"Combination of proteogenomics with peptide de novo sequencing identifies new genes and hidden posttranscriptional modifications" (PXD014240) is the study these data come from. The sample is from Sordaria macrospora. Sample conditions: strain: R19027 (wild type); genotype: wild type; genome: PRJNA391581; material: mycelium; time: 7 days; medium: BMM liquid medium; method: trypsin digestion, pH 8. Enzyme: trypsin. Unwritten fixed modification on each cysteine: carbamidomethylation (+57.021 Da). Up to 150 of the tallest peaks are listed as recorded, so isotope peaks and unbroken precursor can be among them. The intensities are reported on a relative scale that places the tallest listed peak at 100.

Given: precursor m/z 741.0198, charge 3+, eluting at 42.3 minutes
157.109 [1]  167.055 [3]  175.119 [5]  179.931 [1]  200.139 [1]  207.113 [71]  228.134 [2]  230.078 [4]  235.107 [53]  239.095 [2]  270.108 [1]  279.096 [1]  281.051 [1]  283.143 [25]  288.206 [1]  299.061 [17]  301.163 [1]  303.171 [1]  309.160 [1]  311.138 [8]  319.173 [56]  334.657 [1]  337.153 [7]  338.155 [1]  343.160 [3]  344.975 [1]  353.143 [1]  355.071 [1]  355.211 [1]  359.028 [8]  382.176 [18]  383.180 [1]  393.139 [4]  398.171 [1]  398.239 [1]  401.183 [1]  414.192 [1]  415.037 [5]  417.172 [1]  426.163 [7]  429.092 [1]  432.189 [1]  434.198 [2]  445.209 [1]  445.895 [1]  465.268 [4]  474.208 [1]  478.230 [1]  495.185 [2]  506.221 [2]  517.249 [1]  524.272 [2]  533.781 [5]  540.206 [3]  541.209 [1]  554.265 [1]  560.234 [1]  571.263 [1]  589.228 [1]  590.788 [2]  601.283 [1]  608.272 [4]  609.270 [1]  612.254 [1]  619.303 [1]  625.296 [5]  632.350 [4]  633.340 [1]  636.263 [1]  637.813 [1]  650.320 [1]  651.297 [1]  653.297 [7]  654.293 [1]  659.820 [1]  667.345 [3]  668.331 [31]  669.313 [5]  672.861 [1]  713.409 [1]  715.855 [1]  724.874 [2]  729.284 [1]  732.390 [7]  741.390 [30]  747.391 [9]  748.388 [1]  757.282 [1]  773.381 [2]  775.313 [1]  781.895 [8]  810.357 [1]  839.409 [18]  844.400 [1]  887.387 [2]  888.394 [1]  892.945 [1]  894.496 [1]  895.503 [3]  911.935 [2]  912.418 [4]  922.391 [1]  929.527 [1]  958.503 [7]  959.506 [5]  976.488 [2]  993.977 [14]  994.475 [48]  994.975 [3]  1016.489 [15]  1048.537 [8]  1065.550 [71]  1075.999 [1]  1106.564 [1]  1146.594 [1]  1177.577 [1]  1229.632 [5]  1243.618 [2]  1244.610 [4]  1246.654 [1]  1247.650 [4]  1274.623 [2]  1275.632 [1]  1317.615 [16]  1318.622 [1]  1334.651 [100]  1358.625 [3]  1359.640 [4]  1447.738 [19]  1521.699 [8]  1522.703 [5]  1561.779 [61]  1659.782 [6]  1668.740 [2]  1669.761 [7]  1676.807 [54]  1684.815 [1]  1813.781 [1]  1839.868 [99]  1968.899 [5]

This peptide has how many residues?
Peptide length = 19 residues.

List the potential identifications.
AYFYDNLPGDQRLPHDSGR
Match confidence: 0.99

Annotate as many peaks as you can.
y1 at 175.12 | y3 at 319.17 | y4 at 434.20 | y5 at 571.26 | y6++ at 334.66 | y9 at 1065.55 | y10++ at 590.79 | y11++ at 619.30 | y12 at 1334.65 | y13 at 1447.74 | y14 at 1561.78 | y15 at 1676.81 | y16 at 1839.87 | y17++ at 993.98 | b2 at 235.11 | b3 at 382.18 | b7 at 887.39 | y1-H2O at 157.11 | y3-H2O at 301.16 | y4-NH3 at 417.17 | y9-NH3 at 1048.54 | y9-H2O++ at 524.27 | y12-NH3 at 1317.62 | y13-NH3++ at 715.86 | y15-NH3 at 1659.78 | y16-NH3++ at 911.94 | b6-NH3 at 757.28 | a2 at 207.11 | int(NL-CO) at 200.14 | int(NL) at 228.13 | int(DN) at 230.08 | int(PGD) at 270.11 | int(YD) at 279.10 | int(YF-CO) at 283.14 | int(YF) at 311.14 | int(DNL) at 343.16 | int(YDN) at 393.14 | int(FYD) at 426.16 | int(YDNL) at 506.22 | int(FYDN) at 540.21 | int(PGDQR) at 554.27 | int(YFYD) at 589.23 | b3 iso1 at 383.18 | int(FYDN) iso1 at 541.21 | b7 iso1 at 888.39 | y12-NH3 iso1 at 1318.62

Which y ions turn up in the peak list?
y1, y3, y4, y5, y6, y9, y10, y11, y12, y13, y14, y15, y16 and y17.

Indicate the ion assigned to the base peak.
m/z 1334.651 is due to y12, that is, the last 12 residues (PGDQRLPHDSGR), charge 1+.